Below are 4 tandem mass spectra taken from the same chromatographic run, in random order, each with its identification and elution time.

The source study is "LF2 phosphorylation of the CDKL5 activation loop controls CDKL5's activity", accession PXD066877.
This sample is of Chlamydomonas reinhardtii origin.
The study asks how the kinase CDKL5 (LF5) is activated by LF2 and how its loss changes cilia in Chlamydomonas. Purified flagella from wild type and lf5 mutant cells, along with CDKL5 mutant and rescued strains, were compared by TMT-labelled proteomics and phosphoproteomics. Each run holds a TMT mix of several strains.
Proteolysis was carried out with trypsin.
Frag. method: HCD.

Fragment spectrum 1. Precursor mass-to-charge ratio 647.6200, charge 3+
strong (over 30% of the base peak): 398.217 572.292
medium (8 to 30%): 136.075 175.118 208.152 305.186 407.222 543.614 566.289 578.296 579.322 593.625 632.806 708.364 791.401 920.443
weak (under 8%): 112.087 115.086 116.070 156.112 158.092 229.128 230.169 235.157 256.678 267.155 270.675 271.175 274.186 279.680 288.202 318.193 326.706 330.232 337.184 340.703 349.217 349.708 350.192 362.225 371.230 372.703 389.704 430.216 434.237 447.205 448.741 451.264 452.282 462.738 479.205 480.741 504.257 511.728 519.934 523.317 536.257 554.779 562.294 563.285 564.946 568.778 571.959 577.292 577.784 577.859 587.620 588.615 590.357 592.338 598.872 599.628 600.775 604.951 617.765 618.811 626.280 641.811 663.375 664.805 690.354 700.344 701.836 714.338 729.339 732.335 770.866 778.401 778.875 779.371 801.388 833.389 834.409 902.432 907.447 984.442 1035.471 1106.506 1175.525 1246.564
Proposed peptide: [TMT6plex]-M[Oxidation]RAS[Phospho]ADEM[Oxidation]EQYLR
Confidence: firm
Ion assignments:
- 112.087: immonium R-17
- 136.075: immonium Y
- 158.092: y1-17
- 175.118: y1
- 230.169: cleaved tag
- 267.155: b2^2
- 271.175: y2-17
- 288.202: y2
- 337.184: b4-98^2
- 372.703: b5-98^2
- 430.216: b6-98^2
- 434.237: y3-17
- 451.264: y3
- 479.205: b6^2
- 562.294: y4-17
- 579.322: y4
- 626.280: precursor-64^3
- 690.354: y5-18
- 708.364: y5
- 791.401: y6-64
- 920.443: y7-64
- 984.442: y7
- 1035.471: y8-64
- 1106.506: y9-64
Elution time: 112.2 minutes

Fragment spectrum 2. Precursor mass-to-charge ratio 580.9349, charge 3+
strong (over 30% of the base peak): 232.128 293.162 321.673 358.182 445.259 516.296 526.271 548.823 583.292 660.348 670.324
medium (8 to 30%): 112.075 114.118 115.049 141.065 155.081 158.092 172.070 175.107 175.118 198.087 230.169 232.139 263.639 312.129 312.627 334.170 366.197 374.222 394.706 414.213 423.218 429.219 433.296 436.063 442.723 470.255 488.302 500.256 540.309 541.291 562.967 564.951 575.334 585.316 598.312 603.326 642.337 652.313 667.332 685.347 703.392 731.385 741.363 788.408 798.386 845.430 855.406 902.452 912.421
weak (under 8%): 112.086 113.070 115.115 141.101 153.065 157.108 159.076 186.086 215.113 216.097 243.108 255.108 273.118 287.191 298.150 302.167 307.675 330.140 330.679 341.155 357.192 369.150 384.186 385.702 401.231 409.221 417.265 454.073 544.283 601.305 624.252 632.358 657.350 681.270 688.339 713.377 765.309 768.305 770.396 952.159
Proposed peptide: [TMT6plex]-GSAASGAGGGASGPAGS[Phospho]GR
Confidence: firm
Ion assignments:
- 112.086: immonium R-17
- 115.049: internal GG
- 141.065: internal SA-18
- 155.081: internal GP
- 157.108: y1-18
- 158.092: y1-17
- 159.076: internal SA
- 172.070: internal GGG
- 175.118: y1
- 186.086: internal GAG
- 198.087: internal ASG-18
- 215.113: y2-17
- 216.097: internal ASG
- 230.169: cleaved tag
- 232.139: y2
- 243.108: internal GAGG
- 263.639: y6-98^2
- 273.118: internal SGAG
- 287.191: b1
- 312.627: y6^2
- 358.182: y4-98
- 374.222: b2
- 417.265: a3
- 429.219: y5-98
- 445.259: b3
- 488.302: a4
- 516.296: b4
- 526.271: y6-98
- 575.334: a5
- 583.292: y7-98
- 585.316: b5-18
- 603.326: b5
- 624.252: y6
- 632.358: a6
- 642.337: b6-18
- 660.348: b6
- 670.324: y8-98
- 681.270: y7
- 703.392: a7
- 713.377: b7-18
- 731.385: b7
- 741.363: y9-98
- 768.305: y8
- 770.396: b8-18
- 788.408: b8
- 798.386: y10-98
- 845.430: b9
- 855.406: y11-98
- 902.452: b10
- 912.421: y12-98
Elution time: 72.7 minutes

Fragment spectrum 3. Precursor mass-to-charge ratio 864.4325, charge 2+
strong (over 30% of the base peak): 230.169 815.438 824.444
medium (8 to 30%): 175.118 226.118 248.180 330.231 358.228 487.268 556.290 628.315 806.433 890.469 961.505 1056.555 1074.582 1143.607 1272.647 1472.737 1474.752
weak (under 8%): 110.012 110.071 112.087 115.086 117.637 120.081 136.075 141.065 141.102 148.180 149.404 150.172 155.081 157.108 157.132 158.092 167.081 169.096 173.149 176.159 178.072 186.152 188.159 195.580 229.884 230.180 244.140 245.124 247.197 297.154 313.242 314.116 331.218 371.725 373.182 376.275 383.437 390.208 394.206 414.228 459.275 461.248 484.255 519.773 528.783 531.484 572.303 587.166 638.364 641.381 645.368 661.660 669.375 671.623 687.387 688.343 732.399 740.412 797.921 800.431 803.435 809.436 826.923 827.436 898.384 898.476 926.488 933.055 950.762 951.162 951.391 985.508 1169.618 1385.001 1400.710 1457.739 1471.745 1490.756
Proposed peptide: [TMT6plex]-QES[Phospho]LASASALAGASR
Confidence: firm
Ion assignments:
- 112.087: immonium R-17
- 157.108: y1-18
- 158.092: y1-17
- 175.118: y1
- 230.169: cleaved tag
- 244.140: y2-18
- 245.124: y2-17
- 330.231: a1
- 358.228: b1
- 373.182: y4-17
- 390.208: y4
- 459.275: a2
- 461.248: y5
- 487.268: b2
- 556.290: b3-98
- 572.303: y13-98^2
- 645.368: y7
- 669.375: b4-98
- 732.399: y8
- 740.412: b5-98
- 803.435: y9
- 815.438: precursor-98^2
- 827.436: b6-98
- 890.469: y10
- 898.476: b7-98
- 961.505: y11
- 985.508: b8-98
- 1056.555: b9-98
- 1074.582: y12
- 1143.607: y13-98
- 1272.647: y14-98
Elution time: 163.1 minutes

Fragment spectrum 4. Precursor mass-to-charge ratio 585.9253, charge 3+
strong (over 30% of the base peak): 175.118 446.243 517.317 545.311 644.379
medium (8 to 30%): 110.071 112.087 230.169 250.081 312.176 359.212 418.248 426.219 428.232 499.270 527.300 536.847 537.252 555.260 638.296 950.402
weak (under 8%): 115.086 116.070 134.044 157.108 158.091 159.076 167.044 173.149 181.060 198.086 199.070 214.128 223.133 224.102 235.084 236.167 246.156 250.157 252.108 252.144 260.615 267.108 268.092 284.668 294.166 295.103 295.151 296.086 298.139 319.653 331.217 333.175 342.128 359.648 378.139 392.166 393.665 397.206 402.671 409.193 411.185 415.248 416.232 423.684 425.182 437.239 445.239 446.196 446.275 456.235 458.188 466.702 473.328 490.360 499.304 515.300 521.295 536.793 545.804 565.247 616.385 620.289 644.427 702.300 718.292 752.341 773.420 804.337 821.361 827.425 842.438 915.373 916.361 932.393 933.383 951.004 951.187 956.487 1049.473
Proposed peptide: [TMT6plex]-ESVVES[Phospho]NM[Oxidation]ENHR
Confidence: firm
Ion assignments:
- 110.071: immonium H
- 112.087: immonium R-17
- 157.108: y1-18
- 158.091: y1-17
- 175.118: y1
- 230.169: cleaved tag
- 252.108: internal NH
- 294.166: y2-18
- 295.151: y2-17
- 312.176: y2
- 331.217: a1
- 359.212: b1
- 409.193: y3-17
- 418.248: a2
- 426.219: y3
- 428.232: b2-18
- 446.243: b2
- 517.317: a3
- 527.300: b3-18
- 537.252: y4-18
- 545.311: b3
- 555.260: y4
- 616.385: a4
- 638.296: y5-64
- 644.379: b4
- 702.300: y5
- 752.341: y6-64
- 773.420: b5
- 842.438: b6-98
- 956.487: b7-98
Elution time: 81.9 minutes